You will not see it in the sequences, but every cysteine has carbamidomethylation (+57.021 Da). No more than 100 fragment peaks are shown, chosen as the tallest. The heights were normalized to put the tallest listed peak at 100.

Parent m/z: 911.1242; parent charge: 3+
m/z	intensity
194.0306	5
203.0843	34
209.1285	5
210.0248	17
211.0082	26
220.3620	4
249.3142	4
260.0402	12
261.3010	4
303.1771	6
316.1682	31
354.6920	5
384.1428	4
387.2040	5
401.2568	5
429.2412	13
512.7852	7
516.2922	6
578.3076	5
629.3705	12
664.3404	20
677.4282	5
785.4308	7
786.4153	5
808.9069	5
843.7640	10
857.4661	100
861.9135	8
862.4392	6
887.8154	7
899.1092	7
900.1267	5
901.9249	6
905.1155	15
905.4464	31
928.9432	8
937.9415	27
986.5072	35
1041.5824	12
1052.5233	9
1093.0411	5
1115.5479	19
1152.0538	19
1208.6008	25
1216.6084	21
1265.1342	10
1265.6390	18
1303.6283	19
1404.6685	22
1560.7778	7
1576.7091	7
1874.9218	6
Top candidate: AMIIAERQKNGDTSTEEPMLNVQR, 99%
Theoretical neutral mass: 2730.3429 Da
Share of listed intensity explained: 75%
Backbone bonds with an ion: 15 of 23
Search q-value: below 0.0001
Species: Homo sapiens
Observed mass: 2730.351 Da
Assignments:
203.0843: b2
303.1771: y2
316.1682: b3
429.2412: y7++
512.7852: b9-NH3++
516.2922: y4
629.3705: y5
664.3404: b12++
785.4308: b7
808.9069: b15++
843.7640: y22+++
857.4661: y7
905.1155: precursor-H2O+++
905.4464: precursor-NH3+++
928.9432: b17-H2O++
937.9415: b17++
986.5072: y8
1041.5824: b9
1115.5479: y9
1152.0538: y20++
1208.6008: y21++
1216.6084: y10
1265.1342: y22++
1265.6390: y22++ isotope
1303.6283: y11
1404.6685: y12
1576.7091: y14

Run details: Species in the dataset: Homo sapiens and Mus musculus. The protease used was trypsin. The mass spectrometer used for acquisition was Q Exactive.